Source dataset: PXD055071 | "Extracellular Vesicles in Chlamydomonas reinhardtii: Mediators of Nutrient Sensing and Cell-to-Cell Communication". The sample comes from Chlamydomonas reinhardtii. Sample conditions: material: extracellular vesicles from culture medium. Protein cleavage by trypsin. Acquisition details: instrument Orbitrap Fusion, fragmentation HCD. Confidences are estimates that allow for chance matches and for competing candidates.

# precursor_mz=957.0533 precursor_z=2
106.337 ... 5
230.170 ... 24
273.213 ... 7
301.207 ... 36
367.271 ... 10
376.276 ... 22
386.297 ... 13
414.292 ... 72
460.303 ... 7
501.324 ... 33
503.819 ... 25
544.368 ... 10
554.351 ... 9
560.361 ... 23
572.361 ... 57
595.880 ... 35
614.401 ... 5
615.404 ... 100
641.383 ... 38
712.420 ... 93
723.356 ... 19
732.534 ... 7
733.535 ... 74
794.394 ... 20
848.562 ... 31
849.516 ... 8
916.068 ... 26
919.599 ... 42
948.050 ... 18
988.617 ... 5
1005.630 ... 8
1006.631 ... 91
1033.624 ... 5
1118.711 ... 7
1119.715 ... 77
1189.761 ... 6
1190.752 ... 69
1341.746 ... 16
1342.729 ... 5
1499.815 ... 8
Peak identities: y1 +K(tmt) 376.276; y2 +K(tmt) 733.535; y3 +D 848.562; y4 +A 919.599; y5 +S 1006.631; y6 +L 1119.715; y6++ 560.361; y7 +A 1190.752; y7++ 595.880; y8 +C(triox) 1341.746; y10 +SA 1499.815; b1 +(tmt)-A 301.207; b2 +I 414.292; b3 +S 501.324; b4 +A 572.361; b5 +C(triox) 723.356; b6 +A 794.394; y5-H2O 988.617; b4-H2O 554.351; a1 273.213; a2 386.297; a4 544.368; p-H2O++ 948.050; tag ion 230.170
Potential peptides:
#1 (tmt)-AISAC(triox)ALSADK(tmt)K(tmt), probability 90%
PTMs: a TMT 6/10/11-plex tag on the N-terminus, trioxidation on C5, a TMT 6/10/11-plex tag on K11 and a TMT 6/10/11-plex tag on K12
Elemental formula: C73[13C]12H148N17[15N]3O26S
Mass error: +0.7 ppm
Share of listed intensity explained: 69%
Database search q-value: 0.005
Precursor neutral mass: 1912.092 Da
Order not shown by the fragments: none